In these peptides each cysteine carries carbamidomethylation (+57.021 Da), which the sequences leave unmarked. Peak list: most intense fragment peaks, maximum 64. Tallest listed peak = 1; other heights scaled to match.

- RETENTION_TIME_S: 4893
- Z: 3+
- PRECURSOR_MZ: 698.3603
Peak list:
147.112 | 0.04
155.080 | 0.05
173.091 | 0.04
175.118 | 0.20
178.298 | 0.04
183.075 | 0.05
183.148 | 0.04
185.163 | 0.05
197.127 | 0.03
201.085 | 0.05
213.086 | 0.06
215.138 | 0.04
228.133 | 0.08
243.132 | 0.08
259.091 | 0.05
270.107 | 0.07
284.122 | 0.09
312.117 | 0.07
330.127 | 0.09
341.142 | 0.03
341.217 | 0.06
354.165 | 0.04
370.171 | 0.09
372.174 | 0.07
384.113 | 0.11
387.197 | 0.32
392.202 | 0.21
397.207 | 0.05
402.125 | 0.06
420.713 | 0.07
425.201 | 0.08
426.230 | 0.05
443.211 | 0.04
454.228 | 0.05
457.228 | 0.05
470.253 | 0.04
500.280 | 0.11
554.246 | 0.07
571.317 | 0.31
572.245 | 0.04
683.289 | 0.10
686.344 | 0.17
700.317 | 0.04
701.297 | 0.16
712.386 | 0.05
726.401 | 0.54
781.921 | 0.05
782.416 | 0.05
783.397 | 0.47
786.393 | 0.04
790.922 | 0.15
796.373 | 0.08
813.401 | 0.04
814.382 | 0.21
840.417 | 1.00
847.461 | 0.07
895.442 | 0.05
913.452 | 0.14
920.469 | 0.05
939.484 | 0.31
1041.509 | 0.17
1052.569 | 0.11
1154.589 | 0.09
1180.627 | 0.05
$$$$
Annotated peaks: 155.080 is int GP, 173.091 is a2+, 175.118 is y1+, 183.075 is b2-H2O+, 201.085 is b2+, 213.086 is int PD, 215.138 is int EL-CO, 228.133 is int VQ, 243.132 is int EL, 259.091 is int Q[Deamidated]E, 270.107 is int GPD, 284.122 is int PDA, 312.117 is b3-H2O+, 330.127 is b3+, 341.142 is int GPDA, 341.217 is int IVQ, 354.165 is int ELQ[Deamidated]-H2O, 370.171 is y3-NH3+, 372.174 is int ELQ[Deamidated], 387.197 is y3+, 392.202 is y7++, 397.207 is int PDAL, 420.713 is y8++, 425.201 is b4-H2O+, 443.211 is b4+, 500.280 is y4+, 554.246 is b5-H2O+, 571.317 is y5+, 683.289 is b6-H2O+, 686.344 is y6+, 701.297 is b6+, 783.397 is y7+, 796.373 is b7-H2O+, 814.382 is b7+, 840.417 is y8+, 895.442 is b8-H2O+, 913.452 is b8+, 939.484 is y9+, 1041.509 is b9+, 1052.569 is y10+, 1154.589 is b10+, 1180.627 is y11+
Candidates: {"EAELQ[Deamidated]EIVQLVGPDALPDR": "99%"}
PTMs: deamidation on Q5; Mass error: -4.7 ppm; Share of listed intensity explained: 77%; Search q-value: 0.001; From protein: A-type ATP synthase subunit A (atpA, Q6LYE7); Position in protein: 467-485; Precursor neutral mass: 2092.059 Da; Residues the ladder does not order: E1-A2, Q5-E6, P17-D18

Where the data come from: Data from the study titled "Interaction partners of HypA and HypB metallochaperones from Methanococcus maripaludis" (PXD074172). The sample was prepared from Methanococcus maripaludis. Conditions of this sample: material: Strep-Tactin affinity-purified protein complexes. Proteolytic enzyme: trypsin. Tandem mass spectra were obtained on Orbitrap Fusion Lumos.